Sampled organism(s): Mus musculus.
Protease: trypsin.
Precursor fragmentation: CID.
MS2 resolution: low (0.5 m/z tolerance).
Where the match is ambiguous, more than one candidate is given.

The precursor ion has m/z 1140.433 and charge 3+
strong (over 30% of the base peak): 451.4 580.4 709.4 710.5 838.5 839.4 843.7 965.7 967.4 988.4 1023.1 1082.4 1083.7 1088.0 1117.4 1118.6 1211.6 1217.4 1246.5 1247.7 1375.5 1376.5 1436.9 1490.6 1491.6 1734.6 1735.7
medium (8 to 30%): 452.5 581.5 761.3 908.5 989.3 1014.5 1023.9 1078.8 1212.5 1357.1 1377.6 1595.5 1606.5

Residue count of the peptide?
Peptide length = 22 residues.

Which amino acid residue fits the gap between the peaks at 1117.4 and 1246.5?
The peaks are 129.1 apart, matching glutamate (E) with residue mass 129.0.

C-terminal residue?
K, that is, lysine.

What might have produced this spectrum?
(tmtpro)-EES(ph)EEEEEDDEDDDEEDEEEEK(tmtpro) [secure, 99%]

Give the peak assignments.
- 451.4: y1
- 580.4: y2
- 709.4: y3
- 838.5: y4
- 967.4: y5
- 1082.4: y6
- 1211.6: y7
- 843.7: y11++
- 965.7: y13++
- 1023.1: y14++
- 988.4: b5
- 1117.4: b6
- 1246.5: b7
- 1375.5: b8
- 1490.6: b9
- 1734.6: b11
- 761.3: b4-H3PO4
- 1078.8: y15-H2O++ or y15-NH3++
- 452.5: y1 iso1
- 581.5: y2 iso1
- 710.5: y3 iso1
- 839.4: y4 iso1
- 989.3: b5 iso1
- 1212.5: y7 iso1
- 1376.5: b8 iso1
- 1491.6: b9 iso1
- 1735.7: b11 iso1

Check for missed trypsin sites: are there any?
The peptide contains none.